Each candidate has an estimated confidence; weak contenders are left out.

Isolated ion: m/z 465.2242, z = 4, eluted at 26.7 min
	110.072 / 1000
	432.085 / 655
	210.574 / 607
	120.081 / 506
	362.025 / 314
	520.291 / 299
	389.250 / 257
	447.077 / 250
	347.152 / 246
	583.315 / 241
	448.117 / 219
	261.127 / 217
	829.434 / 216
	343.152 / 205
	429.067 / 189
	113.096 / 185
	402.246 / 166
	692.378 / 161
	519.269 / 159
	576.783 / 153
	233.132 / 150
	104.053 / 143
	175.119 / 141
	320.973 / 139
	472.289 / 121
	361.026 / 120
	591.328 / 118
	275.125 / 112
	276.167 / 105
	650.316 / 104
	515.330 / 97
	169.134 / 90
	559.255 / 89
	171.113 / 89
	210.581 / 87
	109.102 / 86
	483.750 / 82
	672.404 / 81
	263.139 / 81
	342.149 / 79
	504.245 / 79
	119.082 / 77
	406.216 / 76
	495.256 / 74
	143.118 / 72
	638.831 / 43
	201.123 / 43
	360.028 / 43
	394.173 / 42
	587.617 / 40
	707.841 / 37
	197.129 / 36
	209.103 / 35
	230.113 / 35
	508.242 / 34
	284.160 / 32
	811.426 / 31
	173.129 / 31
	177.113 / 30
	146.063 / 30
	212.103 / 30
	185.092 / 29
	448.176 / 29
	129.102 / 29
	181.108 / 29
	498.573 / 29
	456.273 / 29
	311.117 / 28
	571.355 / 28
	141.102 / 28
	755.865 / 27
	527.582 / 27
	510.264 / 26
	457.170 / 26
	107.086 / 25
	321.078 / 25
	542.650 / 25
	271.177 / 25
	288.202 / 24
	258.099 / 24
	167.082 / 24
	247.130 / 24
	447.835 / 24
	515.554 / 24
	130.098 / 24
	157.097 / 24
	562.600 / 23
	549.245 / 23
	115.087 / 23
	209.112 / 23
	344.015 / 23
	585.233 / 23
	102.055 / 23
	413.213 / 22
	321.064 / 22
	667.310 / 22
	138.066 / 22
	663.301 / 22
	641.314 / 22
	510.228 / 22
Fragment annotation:
110.072,imm. H
120.081,imm. F
520.291,y4
389.250,y3
261.127,b2
829.434,y7
692.378,y6
519.269,y9^2+
576.783,y10^2+
233.132,a2
104.053,imm. M
175.119,y1
591.328,y5
275.125,internal-HH
276.167,y2
650.316,y11^2+
559.255,b5
483.750,y8^2+
504.245,y13^3+
406.216,y7-H2O^2+
495.256,b5-CH4SO
201.123,internal-LS
197.129,b2-CH4SO
209.103,internal-AH
284.160,b3-CH4SO
811.426,y7-H2O
173.129,internal-LS-CO
212.103,internal-PN
185.092,internal-SP
181.108,internal-AH-CO
755.865,y13^2+
510.264,y9-H2O^2+
167.082,internal-SP-H2O
247.130,internal-HH-CO
157.097,internal-SP-CO
641.314,y11-H2O^2+
Assignment: M[Oxidation]LSPNFDAHHTAMLTR
Probability: 99%
Modified residues: oxidation on M1
Precursor mass error: +0.8 ppm
Explained intensity: 46%
Observed mass: 1856.868 Da
Stretches of unproven order: M1-L2, P4-N5

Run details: Taxon: Homo sapiens. Conditions of this sample: strain: U2OS; material: cells; extract: SUMO-modified peptides enriched; method: Q Exactive HF, fractionated; fraction: fraction 5. Protease used: trypsin. The fragmentation method was HCD.